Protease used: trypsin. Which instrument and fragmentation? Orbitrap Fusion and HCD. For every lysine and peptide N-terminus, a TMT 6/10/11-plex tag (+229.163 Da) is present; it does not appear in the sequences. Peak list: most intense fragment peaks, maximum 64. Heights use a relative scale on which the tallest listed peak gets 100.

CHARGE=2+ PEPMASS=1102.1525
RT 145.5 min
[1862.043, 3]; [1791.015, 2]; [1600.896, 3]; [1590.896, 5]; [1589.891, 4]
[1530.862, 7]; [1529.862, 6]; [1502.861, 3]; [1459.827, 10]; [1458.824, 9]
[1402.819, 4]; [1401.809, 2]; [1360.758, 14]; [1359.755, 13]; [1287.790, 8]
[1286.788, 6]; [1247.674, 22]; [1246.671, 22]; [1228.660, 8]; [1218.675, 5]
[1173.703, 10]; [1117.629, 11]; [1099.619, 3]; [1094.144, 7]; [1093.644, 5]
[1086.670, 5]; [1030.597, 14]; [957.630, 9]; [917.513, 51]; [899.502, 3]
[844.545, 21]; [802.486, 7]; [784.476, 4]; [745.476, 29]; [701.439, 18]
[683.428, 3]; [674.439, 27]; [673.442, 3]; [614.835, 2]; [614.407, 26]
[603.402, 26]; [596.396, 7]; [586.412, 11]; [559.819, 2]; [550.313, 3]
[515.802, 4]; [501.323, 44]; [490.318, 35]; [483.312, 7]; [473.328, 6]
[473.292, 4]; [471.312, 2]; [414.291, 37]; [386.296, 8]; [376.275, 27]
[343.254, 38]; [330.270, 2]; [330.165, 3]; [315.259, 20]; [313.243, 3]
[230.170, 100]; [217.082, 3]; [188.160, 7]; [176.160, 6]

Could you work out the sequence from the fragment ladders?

The precursor at m/z 1102.1525 with charge 2+ has a neutral mass of 2202.290 Da.

y ladder (C-terminus first), start = water + proton (19.018):
y1 376.275: +357.257 = K(+229.16)
y2 490.318: +114.043 = N
y3 603.402: +113.084 = L/I
y4 674.439: +71.037 = A
y5 745.476: +71.037 = A
y6 844.545: +99.069 = V
y7 957.630: +113.085 = L/I
y8 1086.670: +129.040 = E
y9 1173.703: +87.033 = S
y10 1286.788: +113.085 = L/I
y11 1401.809: +115.021 = D
y12 1502.861: +101.052 = T
y13 1589.891: +87.030 = S
Delta mass, final y ion to intact peptide (MH+): 613.41 = a gap, left open

Beginning at a proton (1.007), read the b ions from the N-terminus:
b1 343.254: +342.247 = L/I with the terminal +229.16
b2 414.291: +71.037 = A
b3 501.323: +87.032 = S
b4 614.407: +113.084 = L/I
b5 701.439: +87.032 = S
b6 802.486: +101.047 = T
b7 917.513: +115.027 = D
b8 1030.597: +113.084 = L/I
b9 1117.629: +87.032 = S
b10 1246.671: +129.042 = E
b11 1359.755: +113.084 = L/I
b12 1458.824: +99.069 = V
b13 1529.862: +71.038 = A
b14 1600.896: +71.034 = A
Subtract the last b ion from the whole peptide (MH+, less water): 584.39 = a gap, left open

The matched peptide reads LASLSTDLSEIVAALNK and has a calculated mass of 2202.288 Da. The steps do not tell L from I, so the letters chosen there are not shown by the ladders.

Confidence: near certain, 99%
Annotation: 217.08 int. TD; 230.17 tag ion; 315.26 a_1; 330.17 int. TDL; 343.25 b_1; 376.28 y_1; 386.30 a_2; 414.29 b_2; 473.29 y_2-NH3; 473.33 a_3; 483.31 b_3-H2O; 490.32 y_2; 501.32 b_3; 586.41 a_4; 596.40 b_4-H2O; 603.40 y_3; 614.41 b_4; 673.44 a_5; 674.44 y_4; 683.43 b_5-H2O; 701.44 b_5; 745.48 y_5; 784.48 b_6-H2O; 802.49 b_6; 844.55 y_6; 899.50 b_7-H2O; 917.51 b_7; 957.63 y_7; 1030.60 b_8; 1086.67 y_8; 1093.64 prec-NH3²⁺; 1094.14 prec-NH3²⁺ iso1; 1099.62 b_9-H2O; 1117.63 b_9; 1173.70 y_9; 1218.68 a_10; 1228.66 b_10-H2O; 1246.67 b_10; 1247.67 b_10 iso1; 1286.79 y_10; 1287.79 y_10 iso1; 1359.76 b_11; 1360.76 b_11 iso1; 1401.81 y_11; 1458.82 b_12; 1459.83 b_12 iso1; 1502.86 y_12; 1529.86 b_13; 1530.86 b_13 iso1; 1589.89 y_13; 1590.90 y_13 iso1; 1600.90 b_14